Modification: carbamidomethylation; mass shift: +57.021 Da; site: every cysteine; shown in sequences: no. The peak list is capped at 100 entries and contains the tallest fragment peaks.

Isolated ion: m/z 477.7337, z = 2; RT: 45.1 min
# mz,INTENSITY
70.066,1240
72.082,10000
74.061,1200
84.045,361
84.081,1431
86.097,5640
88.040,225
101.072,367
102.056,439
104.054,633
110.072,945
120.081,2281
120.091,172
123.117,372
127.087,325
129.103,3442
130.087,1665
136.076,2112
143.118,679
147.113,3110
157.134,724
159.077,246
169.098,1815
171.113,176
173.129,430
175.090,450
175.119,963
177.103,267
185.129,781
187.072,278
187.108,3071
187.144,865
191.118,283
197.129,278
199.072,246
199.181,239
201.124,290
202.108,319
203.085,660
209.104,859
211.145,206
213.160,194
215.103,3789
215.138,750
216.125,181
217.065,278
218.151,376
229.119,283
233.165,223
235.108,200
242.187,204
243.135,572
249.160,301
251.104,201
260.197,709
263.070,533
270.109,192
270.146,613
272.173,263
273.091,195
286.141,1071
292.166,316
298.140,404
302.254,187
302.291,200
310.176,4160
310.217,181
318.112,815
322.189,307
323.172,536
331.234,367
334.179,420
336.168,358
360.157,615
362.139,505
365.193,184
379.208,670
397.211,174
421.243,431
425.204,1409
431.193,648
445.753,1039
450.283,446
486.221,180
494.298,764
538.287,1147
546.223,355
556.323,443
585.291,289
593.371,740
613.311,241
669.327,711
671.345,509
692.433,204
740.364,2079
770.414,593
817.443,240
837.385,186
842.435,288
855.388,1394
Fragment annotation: 147.113 y1 +K, 310.176 y2 +Y, 425.204 y3 +D, 538.287 y4 +L, 669.327 y5 +M, 740.364 y6 +A, 855.388 y7 +D, 215.103 b2 +VD, 286.141 b3 +A, 129.103 y1-H2O, 130.087 y1-NH3, 292.166 y2-H2O, 837.385 y7-H2O, 187.108 a2, 159.077 int(DA-CO), 175.090 int(AM-CO), 187.072 int(DA), 201.124 int(LD-CO), 203.085 int(AM), 229.119 int(LD), 318.112 int(DAM), 360.157 int(MLD), 431.193 int(DAML), 72.082 immonium V, 84.081 immonium K-NH3, 86.097 immonium L/I, 88.040 immonium D, 104.054 immonium M, 136.076 immonium Y
Interpretation: VDAMLDYK (0.99)
Modifications: none
Elemental formula: C42H67N9O14S
Monoisotopic mass: 953.4528 Da
Error: +0.0 ppm
Cleavages seen: 7 of 7
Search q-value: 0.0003
Organism: Ectocarpus siliculosus
Observed mass: 953.453 Da
Order not shown by the fragments: none

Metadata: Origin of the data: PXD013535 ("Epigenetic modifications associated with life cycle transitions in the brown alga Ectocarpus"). The material is from Ectocarpus siliculosus. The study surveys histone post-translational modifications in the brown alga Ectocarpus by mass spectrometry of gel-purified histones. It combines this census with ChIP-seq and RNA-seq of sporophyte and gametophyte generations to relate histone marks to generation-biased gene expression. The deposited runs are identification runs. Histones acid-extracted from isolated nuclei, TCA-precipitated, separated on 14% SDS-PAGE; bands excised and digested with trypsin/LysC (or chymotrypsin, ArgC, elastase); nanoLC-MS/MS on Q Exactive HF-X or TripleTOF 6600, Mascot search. Sample conditions: strain: Ec32; material: histones from isolated nuclei; extract: acid-extracted histones, SDS-PAGE gel band, protease digest. Proteins were digested with trypsin. The measurements used Q Exactive HF-X as the mass spectrometer and HCD for fragmentation.